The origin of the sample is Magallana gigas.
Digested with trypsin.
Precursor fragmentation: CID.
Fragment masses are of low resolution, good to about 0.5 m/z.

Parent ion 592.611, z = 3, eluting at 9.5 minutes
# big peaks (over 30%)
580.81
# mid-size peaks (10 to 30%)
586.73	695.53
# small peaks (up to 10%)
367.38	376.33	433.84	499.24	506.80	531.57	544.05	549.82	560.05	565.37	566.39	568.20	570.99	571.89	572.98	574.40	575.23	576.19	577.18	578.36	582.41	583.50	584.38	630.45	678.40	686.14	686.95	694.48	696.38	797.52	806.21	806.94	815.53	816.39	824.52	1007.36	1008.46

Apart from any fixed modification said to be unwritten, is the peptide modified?
No, none.

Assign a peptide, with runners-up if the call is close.
EEKPETPVDHDQSHK, secure

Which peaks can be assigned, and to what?
376.33  y6^2
506.80  y13^3
549.82  y14^3
586.73  precursor-H2O^3
630.45  b11-H2O^2
695.53  y12^2

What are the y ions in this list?
y6, y12, y13 and y14.

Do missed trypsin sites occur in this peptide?
None.

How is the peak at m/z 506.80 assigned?
m/z 506.80 represents y13^3, namely the last 13 residues (KPETPVDHDQSHK), charge 3+.

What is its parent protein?
Sodium/calcium exchanger 3 (CGI_10016450, K1RGC9), residues 243 to 257; the same sequence is also encoded elsewhere (other genes: 1).